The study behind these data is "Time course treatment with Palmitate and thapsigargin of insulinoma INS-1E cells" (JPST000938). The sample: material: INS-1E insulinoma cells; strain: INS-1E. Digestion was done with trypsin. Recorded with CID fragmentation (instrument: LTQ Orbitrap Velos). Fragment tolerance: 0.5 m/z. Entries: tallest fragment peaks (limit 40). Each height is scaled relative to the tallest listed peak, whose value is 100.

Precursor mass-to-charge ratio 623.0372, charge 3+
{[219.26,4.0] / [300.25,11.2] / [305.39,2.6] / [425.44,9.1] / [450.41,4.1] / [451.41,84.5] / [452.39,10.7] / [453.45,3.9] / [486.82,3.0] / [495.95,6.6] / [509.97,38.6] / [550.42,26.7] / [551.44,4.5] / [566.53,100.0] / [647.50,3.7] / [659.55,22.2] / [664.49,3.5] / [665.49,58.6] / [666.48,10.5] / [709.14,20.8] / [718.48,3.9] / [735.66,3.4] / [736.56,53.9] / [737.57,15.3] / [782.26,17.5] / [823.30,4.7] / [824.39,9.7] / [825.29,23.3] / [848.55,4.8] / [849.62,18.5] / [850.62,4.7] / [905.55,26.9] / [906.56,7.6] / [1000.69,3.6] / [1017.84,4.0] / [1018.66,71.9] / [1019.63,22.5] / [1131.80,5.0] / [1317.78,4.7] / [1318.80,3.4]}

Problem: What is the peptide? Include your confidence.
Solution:
#1 [iTRAQ8plex]-SLDLDGIIADVK[iTRAQ8plex] | very high, 99%

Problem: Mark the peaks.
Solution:
| m/z | ion |
|---|---|
| 566.53 | b8 2+ |
| 451.41 | y1 |
| 1018.66 | b7 |
| 665.49 | y3 |
| 736.56 | y4 |
| 509.97 | b7 2+ |
| 905.55 | b6 |
| 550.42 | y2 |
| 659.55 | b10 2+ |
| 709.14 | b11 2+ |
| 849.62 | y5 |
| 737.57 | y4 M+1 |
| 452.39 | y1 M+1 |
| 666.48 | y3 M+1 |
| 425.44 | y5 2+ |
| 906.56 | b6 M+1 |
| 1131.80 | b8 |
| 848.55 | b5 |
| 850.62 | y5 M+1 |
| 1317.78 | b10 |
| 551.44 | y2 M+1 |
| 718.48 | y4-H2O |
| 647.50 | y3-H2O |
| 1000.69 | b7-H2O |
| 1318.80 | b10 M+1 |

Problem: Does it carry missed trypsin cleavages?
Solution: There are none.

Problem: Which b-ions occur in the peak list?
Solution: b5, b6, b7, b8, b10 and b11.

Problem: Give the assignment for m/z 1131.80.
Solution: Identity of m/z 1131.80: b8 - the first 8 residues (SLDLDGII), charge 1+.